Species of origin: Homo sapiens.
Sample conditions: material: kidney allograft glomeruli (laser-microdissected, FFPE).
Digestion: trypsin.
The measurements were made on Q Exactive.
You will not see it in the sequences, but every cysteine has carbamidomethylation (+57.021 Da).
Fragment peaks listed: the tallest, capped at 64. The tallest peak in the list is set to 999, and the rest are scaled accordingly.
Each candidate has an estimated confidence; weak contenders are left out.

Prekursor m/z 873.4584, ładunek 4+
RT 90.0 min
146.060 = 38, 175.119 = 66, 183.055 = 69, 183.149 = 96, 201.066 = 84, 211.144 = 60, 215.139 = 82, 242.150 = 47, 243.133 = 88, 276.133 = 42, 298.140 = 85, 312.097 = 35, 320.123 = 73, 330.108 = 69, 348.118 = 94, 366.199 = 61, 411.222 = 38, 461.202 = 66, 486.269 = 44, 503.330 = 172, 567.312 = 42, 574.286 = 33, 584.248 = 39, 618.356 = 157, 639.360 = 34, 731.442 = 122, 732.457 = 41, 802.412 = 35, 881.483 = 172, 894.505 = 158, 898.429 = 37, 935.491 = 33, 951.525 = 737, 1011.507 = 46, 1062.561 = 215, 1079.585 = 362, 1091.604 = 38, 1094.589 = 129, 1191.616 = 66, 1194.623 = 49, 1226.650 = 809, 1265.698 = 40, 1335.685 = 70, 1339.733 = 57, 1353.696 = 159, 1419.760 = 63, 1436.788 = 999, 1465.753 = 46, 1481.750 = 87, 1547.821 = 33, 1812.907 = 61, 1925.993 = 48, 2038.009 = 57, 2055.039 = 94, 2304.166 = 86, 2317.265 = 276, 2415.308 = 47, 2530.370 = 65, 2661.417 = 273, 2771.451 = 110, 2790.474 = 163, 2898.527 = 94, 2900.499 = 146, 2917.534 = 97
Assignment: W[Dioxidation]ELLQQMNVGTRPINLEPIFQGYIDSLKR
ID confidence: 90%
Molecular formula: C157H248N42O46S; Theoretical neutral mass: 3489.8079 Da; Mass error: -1.0 ppm; Share of listed intensity explained: 76%; Backbone bonds with an ion: 18 of 28; Protein: Keratin, type II cytoskeletal 2 epidermal (KRT2, P35908); Residues: 210-238; Stretches of unproven order: W1-E2, N8-V9, G10-N15, S26-K28
Explained peaks:
y(12)	1436.788
y(10)	1226.650
y(8)	951.525
y(9)	1079.585
y(20)	2317.265
y(23)	2661.417
y(9)-NH3	1062.561
y(4)	503.330
y(7)	894.505
y(5)	618.356
y(25)-NH3	2900.499
y(6)	731.442
y(24)-H2O	2771.451
y(25)	2917.534
internal PI-CO	183.149
b(2)	348.118
b(17)	2055.039
internal EL	243.133
internal EL-CO	215.139
a(2)	320.123
b(2)-H2O	330.108
y(1)	175.119
b(3)	461.202
y(22)	2530.370
y(12)-NH3	1419.760
b(15)	1812.907
internal PI	211.144
y(11)	1339.733
b(17)-NH3	2038.009
b(16)	1925.993
internal LQ	242.150
internal PIFQ	486.269
internal PINLE	567.312
internal FQ	276.133
y(22)^2	1265.698
b(4)	574.286
y(13)-H2O	1547.821